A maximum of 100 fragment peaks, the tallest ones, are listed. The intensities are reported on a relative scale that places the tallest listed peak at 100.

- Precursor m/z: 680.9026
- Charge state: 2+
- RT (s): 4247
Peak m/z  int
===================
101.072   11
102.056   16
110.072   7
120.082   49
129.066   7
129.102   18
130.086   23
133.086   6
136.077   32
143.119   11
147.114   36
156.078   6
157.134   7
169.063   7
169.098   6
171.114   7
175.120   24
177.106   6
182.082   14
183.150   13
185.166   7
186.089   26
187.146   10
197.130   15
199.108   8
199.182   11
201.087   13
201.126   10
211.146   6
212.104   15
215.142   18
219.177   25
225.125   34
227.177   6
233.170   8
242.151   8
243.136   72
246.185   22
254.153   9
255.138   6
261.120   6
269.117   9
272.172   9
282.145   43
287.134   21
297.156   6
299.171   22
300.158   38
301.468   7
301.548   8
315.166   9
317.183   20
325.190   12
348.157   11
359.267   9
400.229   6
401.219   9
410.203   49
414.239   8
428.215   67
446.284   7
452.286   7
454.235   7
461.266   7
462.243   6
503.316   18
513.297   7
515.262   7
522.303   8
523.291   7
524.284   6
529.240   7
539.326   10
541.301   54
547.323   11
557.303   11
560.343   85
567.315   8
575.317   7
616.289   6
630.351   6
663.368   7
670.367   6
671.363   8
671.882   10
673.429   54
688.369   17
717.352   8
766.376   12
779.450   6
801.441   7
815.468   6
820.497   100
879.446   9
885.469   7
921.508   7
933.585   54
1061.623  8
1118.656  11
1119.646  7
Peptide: [Formyl]-LTGQLFLGGSIVK
Match confidence: 0.85
Also possible: nothing close
Modifications: formylation on the N-terminus | Chemical formula: C63H105N15O18 | Theoretical neutral mass: 1359.7762 Da | Error: +10.6 ppm | Explained intensity: 61% | Backbone bonds with an ion: 10 of 12 | Protein match: Methanethiol oxidase (SELENBP1, Q13228) | Protein's organism: Homo sapiens | Observed mass: 1359.791 Da | Order not shown by the fragments: L1-T2, G9-S10
Peaks accounted for:
- y1, 147.114
- y2, 246.185
- y3, 359.267
- y5, 503.316
- y6, 560.343
- y7, 673.429
- y8, 820.497
- y9, 933.585
- y11, 1118.656
- b2, 243.136
- b3, 300.158
- b4, 428.215
- b5, 541.301
- b6, 688.369
- y1-H2O, 129.102
- y1-NH3, 130.086
- b2-H2O, 225.125
- b3-H2O, 282.145
- b4-H2O, 410.203
- b5-H2O, 523.291
- b6-H2O, 670.367
- a2, 215.142
- LG-CO internal, 143.119
- LG internal, 171.114
- GQ internal, 186.089
- SI internal, 201.126
- QL internal, 242.151
- TGQ internal, 287.134
- GQL internal, 299.171
- LGGS internal, 315.166
- imm(Q), 101.072
- imm(F), 120.082

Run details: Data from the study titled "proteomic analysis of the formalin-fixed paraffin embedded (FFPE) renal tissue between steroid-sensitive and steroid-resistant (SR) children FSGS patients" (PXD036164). The sample derives from Homo sapiens. Sample conditions: material: kidney biopsy, formalin-fixed paraffin-embedded; clinical group: focal segmental glomerulosclerosis (children). The protein sample was treated with trypsin for digestion. Spectra were acquired by HCD fragmentation; the instrument was Q Exactive HF.